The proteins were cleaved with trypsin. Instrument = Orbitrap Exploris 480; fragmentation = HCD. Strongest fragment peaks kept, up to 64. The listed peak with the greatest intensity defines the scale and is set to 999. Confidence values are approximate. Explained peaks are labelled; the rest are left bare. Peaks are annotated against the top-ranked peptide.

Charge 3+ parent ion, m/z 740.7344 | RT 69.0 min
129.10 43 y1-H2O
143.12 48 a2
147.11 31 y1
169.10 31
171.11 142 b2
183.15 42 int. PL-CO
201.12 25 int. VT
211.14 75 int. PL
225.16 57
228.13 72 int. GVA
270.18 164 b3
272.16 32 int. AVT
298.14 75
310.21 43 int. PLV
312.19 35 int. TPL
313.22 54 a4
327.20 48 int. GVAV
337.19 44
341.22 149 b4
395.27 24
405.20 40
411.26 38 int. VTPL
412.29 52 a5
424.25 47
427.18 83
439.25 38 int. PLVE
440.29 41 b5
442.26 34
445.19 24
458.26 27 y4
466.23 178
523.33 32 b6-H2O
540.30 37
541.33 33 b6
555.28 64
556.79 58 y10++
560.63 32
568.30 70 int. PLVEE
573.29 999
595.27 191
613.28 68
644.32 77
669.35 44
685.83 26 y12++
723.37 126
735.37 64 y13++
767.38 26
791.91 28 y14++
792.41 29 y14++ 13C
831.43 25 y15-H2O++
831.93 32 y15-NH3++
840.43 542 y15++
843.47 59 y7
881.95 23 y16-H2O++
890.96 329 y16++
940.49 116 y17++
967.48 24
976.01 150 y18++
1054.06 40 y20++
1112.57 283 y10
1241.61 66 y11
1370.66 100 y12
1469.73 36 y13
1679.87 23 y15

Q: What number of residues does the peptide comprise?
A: Residue count: 21.

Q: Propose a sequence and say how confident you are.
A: LGVAVTPLVEEPGDTQRPVDK
ID confidence: very strong, 99%
Not ruled out: nothing close